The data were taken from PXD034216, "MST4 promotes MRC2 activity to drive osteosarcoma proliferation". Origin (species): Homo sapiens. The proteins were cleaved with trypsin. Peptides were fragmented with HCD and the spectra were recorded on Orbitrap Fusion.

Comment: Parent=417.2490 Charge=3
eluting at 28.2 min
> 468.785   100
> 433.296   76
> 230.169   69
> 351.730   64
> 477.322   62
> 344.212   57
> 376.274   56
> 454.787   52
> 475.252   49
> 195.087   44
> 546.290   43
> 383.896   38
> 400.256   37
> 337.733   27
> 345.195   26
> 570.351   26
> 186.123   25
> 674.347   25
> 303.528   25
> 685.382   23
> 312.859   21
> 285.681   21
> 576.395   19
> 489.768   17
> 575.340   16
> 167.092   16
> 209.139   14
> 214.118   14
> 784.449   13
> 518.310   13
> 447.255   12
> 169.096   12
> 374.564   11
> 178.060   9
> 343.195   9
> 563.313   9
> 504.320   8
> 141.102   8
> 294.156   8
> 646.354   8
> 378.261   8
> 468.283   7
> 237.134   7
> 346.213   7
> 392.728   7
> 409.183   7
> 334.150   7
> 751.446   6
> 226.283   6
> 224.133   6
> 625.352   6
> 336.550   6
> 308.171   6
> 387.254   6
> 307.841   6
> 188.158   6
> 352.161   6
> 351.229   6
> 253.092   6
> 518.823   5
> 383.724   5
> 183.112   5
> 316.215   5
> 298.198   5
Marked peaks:
m/z 230.169: cleaved tag
m/z 316.215: a1
m/z 344.212: b1
m/z 376.274: y1
m/z 447.255: a2
m/z 475.252: b2
m/z 477.322: y2
m/z 546.290: b3
m/z 576.395: y3
m/z 646.354: a4
m/z 674.347: b4
Matches:
* [+229.1629]-NMAQVTK[+229.1629]: secure, 98%
Molecular formula: C48[13C]8H98N12[15N]2O15S | Matched intensity: 31% | Bonds covered: 6 of 6 | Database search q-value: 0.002 | Protein: Charged multivesicular body protein 1a (CHMP1A, Q9HD42) | Protein positions: 88-94 | Protein's organism: Homo sapiens | Measured neutral mass: 1248.725 Da | Residues whose order the peaks leave open: none